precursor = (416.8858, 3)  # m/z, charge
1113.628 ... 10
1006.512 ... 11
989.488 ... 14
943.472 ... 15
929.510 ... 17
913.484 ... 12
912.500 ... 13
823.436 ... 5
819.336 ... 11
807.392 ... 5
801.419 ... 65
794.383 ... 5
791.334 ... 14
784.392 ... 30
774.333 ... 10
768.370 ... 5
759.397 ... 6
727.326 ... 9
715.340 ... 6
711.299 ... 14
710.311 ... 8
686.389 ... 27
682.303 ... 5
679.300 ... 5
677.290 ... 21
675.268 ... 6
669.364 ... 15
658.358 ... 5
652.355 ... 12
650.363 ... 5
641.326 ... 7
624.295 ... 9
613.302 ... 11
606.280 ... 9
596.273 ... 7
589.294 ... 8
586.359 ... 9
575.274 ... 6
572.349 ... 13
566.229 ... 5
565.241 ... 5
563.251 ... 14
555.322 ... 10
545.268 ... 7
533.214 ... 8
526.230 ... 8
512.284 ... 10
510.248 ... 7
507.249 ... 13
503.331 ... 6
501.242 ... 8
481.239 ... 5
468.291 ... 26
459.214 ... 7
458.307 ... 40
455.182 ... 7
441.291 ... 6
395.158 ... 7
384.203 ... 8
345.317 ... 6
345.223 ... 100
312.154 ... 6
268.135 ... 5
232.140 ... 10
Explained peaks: 232.140 y2 +GR; 345.223 y3 +L; 458.307 y4 +L; 572.349 y5 +N; 686.389 y6 +N; 801.419 y7 +D; 929.510 y8 +K; 563.251 b5; 677.290 b6 +N; 791.334 b7 +N; 555.322 y5-NH3; 669.364 y6-NH3; 784.392 y7-NH3
Peptide: AM[Oxidation]TKDNNLLGR (confidence 0.99)
Modified residues: oxidation on M2 | Elemental formula: C50H89N17O18S | Theoretical neutral mass: 1247.6292 Da | Error: +5.1 ppm | Matched intensity: 47% | Cleavages seen: 7 of 10 | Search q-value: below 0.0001 | Precursor neutral mass: 1247.636 Da | Order not fixed by the main ion series: A1-T3, G10-R11

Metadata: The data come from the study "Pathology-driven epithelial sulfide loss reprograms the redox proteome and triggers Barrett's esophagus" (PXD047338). The sample is from Homo sapiens. Recorded for this sample: material: esophageal biopsy. Protein cleavage by trypsin. Instrument of acquisition: timsTOF Pro 2.